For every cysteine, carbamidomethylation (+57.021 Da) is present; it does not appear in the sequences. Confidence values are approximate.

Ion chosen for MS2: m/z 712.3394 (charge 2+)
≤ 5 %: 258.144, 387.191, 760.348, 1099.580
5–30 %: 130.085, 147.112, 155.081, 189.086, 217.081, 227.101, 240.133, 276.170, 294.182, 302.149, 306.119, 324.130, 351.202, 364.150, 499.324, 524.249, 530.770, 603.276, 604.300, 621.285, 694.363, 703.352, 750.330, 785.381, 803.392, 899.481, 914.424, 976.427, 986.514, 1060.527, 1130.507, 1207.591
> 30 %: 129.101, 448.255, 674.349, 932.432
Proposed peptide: TDFKEEPEPGFK (0.99)
Elemental formula: C65H94N14O22 | Calculated monoisotopic mass: 1422.6667 Da | Bonds covered: 9 of 11 | From protein: Glutamine--tRNA ligase (QARS1, P47897) | Location: 617-628 | Species: Homo sapiens | Observed mass: 1422.664 Da | Order not fixed by the main ion series: T1-D2, P7-E8
Peak identities: 129.10: y1-H2O, 130.09: y1-NH3, 147.11: y1, 155.08: PG internal, 189.09: a2, 217.08: b2, 227.10: EP internal, 240.13: KE-H2O internal, 258.14: KE internal, 276.17: y2-H2O, 294.18: y2, 302.15: PGF internal, 351.20: y3, 364.15: b3, 448.26: y4, 530.77: y9^2, 603.28: b5-H2O, 604.30: y10^2, 621.29: b5, 674.35: y6, 750.33: b6, 785.38: y7-H2O, 803.39: y7, 914.42: y8-H2O, 932.43: y8, 976.43: b8, 1060.53: y9, 1130.51: b10, 1207.59: y10

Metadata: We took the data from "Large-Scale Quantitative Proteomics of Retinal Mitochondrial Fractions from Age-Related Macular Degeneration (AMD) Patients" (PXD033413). Organism(s): Homo sapiens. The protease here was trypsin. Spectra were acquired on Orbitrap Fusion Lumos.